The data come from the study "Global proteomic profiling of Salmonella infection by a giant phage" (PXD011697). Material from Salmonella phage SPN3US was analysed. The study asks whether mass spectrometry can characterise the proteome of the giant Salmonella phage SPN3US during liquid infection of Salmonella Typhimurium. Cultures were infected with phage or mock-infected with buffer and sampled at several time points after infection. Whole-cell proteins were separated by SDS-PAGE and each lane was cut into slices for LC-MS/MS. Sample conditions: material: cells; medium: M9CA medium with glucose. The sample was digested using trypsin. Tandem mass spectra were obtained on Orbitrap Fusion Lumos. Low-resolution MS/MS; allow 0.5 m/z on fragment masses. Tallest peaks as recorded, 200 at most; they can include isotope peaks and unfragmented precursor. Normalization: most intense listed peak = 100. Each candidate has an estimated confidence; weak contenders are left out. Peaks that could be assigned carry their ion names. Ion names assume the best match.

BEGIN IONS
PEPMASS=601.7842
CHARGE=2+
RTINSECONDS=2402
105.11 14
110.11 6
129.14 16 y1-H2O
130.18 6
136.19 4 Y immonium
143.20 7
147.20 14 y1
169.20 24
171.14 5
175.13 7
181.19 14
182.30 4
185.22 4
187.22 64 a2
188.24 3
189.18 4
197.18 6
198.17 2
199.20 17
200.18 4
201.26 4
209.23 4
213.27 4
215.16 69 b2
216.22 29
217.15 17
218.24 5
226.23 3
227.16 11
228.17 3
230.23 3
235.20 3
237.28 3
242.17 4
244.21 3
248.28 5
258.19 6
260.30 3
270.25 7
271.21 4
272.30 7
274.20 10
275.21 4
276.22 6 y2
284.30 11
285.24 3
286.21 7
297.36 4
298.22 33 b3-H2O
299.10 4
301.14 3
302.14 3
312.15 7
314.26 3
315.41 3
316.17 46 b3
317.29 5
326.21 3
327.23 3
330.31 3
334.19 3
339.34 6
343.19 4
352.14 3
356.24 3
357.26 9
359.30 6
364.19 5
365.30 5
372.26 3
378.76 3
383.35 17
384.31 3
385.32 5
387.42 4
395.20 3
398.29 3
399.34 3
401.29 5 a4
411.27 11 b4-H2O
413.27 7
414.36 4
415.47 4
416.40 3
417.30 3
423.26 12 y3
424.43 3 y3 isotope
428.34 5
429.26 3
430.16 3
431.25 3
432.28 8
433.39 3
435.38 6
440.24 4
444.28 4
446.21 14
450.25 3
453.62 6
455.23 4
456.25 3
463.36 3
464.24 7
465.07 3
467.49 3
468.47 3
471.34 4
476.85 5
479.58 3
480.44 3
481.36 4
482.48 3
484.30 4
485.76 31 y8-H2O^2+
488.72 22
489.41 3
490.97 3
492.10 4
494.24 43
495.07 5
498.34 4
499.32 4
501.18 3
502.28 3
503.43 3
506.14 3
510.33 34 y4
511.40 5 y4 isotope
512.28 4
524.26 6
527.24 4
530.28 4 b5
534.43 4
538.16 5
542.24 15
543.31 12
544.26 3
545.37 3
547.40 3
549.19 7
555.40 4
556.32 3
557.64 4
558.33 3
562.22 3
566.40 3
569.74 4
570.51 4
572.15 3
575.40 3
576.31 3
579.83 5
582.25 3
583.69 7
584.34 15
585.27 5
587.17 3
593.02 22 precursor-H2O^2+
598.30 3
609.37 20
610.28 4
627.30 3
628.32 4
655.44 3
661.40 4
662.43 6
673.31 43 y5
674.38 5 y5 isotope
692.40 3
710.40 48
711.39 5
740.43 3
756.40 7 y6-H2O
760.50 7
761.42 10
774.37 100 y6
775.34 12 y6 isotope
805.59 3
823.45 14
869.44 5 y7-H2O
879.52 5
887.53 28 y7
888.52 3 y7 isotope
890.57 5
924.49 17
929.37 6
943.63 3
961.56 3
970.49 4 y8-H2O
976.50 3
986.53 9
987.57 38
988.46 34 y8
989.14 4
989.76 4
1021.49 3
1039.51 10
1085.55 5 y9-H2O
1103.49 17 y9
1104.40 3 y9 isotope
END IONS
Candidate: VDTLTYSM[+15.9949]EK
Chance of being right: 99%
Error: +0.2 ppm | Matched intensity: 38% | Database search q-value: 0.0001 | Residues the ladder does not order: none